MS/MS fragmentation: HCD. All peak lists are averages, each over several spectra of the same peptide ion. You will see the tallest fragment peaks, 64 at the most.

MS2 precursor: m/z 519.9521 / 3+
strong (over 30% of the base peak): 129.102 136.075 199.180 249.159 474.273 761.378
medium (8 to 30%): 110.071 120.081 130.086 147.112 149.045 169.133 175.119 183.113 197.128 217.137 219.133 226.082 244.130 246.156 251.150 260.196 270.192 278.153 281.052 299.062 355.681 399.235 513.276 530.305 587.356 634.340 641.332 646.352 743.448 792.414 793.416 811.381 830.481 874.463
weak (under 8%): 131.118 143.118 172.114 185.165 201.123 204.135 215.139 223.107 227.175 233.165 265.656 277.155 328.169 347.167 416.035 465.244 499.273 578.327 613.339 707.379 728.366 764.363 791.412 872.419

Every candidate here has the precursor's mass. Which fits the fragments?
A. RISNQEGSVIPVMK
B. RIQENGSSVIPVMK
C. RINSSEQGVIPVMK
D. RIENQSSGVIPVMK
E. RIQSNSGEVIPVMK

Pick D, RIENQSSGVIPVMK.

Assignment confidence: 99%
Peak annotations: 147.112 y1 | 278.153 y2 | 474.273 y4 | 587.356 y5 | 743.448 y7 | 830.481 y8 | 270.192 b2 | 399.235 b3 | 513.276 b4 | 641.332 b5 | 728.366 b6 | 872.419 b8 | 129.102 y1-H2O | 130.086 y1-NH3 | 355.681 b6-H2O²⁺ | 613.339 a5 | 244.130 SGV internal | 328.169 PVM internal